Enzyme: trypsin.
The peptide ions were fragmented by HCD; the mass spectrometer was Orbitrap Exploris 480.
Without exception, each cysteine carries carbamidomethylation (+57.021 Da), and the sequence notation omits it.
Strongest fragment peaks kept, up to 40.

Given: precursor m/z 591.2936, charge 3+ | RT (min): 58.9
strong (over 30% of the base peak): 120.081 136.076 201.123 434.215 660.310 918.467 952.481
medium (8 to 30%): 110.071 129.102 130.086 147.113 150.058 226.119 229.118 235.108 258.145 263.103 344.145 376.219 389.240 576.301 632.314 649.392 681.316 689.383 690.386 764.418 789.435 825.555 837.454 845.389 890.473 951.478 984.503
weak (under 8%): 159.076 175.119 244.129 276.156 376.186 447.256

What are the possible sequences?
RGYGPEQGYDFLIEK
Reliability: very strong, 99%

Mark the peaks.
- 120.081: F immonium
- 129.102: y1-H2O
- 130.086: y1-NH3
- 136.076: Y immonium
- 147.113: y1
- 258.145: y2-H2O
- 276.156: y2
- 376.186: int(DFL)
- 389.240: y3
- 434.215: b4
- 632.314: a6
- 649.392: y5
- 660.310: b6
- 764.418: y6
- 845.389: b8
- 984.503: y8